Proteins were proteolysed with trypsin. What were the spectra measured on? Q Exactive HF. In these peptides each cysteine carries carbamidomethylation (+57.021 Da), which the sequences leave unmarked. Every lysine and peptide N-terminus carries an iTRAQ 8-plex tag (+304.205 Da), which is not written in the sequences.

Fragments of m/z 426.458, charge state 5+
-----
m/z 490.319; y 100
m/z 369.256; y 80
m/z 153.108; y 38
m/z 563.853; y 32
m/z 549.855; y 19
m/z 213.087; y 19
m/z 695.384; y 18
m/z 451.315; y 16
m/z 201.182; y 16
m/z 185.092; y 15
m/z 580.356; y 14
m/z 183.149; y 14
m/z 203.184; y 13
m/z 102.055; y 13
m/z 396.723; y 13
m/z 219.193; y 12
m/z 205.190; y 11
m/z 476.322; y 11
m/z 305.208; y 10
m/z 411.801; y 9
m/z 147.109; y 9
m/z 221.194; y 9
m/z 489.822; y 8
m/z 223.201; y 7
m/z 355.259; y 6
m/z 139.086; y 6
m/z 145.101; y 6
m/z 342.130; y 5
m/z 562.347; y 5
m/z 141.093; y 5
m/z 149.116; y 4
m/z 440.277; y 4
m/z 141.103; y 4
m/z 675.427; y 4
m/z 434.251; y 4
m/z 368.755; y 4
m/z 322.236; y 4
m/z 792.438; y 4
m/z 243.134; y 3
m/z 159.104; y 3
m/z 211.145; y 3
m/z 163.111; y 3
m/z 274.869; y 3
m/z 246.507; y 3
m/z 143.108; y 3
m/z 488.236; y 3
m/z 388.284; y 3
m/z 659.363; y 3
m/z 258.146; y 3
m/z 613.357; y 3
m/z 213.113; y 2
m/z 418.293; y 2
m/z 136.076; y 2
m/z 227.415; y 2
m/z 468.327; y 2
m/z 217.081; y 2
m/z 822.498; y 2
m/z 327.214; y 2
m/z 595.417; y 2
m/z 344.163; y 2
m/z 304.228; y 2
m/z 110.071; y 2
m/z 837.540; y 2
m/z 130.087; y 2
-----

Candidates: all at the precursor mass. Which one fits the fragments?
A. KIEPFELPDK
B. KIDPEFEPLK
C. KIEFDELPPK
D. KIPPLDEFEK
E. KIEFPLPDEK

E fits best.

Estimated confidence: secure, 99%
Peak identities: {"451.315": "y1 +K", "580.356": "y2 +E", "695.384": "y3 +D", "792.438": "y4 +P", "396.723": "y4²⁺", "369.256": "b1²⁺ +K", "490.319": "b3²⁺ +IE", "563.853": "b4²⁺ +F", "562.347": "y2-H2O", "183.149": "PL-CO internal", "185.092": "PD-CO internal", "211.145": "PL internal", "213.087": "PD internal", "243.134": "IE internal", "342.130": "PDE internal", "102.055": "imm. E", "305.208": "cleaved tag"}